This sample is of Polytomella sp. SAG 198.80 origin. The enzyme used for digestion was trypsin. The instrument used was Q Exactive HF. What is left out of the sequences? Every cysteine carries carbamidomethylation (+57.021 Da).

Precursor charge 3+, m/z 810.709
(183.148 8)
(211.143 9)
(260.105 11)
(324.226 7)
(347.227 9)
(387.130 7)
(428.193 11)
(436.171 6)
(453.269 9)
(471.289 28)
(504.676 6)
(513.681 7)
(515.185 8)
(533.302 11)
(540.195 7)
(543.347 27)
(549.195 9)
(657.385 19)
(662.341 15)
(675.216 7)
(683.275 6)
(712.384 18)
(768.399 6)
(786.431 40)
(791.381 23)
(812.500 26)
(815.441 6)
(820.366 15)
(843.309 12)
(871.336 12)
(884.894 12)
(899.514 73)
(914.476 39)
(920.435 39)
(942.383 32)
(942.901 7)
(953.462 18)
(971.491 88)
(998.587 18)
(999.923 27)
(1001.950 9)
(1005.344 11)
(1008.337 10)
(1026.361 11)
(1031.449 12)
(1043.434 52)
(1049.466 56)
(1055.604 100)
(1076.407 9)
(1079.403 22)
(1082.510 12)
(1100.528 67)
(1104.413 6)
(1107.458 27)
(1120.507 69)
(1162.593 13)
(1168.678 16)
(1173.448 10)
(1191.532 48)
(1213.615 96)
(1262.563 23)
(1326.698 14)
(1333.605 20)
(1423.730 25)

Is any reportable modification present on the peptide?
No, none.

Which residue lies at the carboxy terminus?
Lysine [K].

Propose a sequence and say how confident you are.
VCPAPCEGACCLGVIENPVSIK
P(correct): 99%

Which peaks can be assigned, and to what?
260.105: b2, 347.227: y3, 387.130: int(PCE), 428.193: b4, 515.185: int(PCEGA), 543.347: y5, 657.385: y6, 675.216: int(PCEGAC), 786.431: y7, 871.336: b8, 899.514: y8, 942.383: b9, 998.587: y9, 1055.604: y10, 1168.678: y11

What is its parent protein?
Glutamate synthase (PPAR00522_LOCUS19646, A0A7S0VFS1, Polytomella parva), residues 138 to 159; the same sequence is also encoded elsewhere (other genes: 1).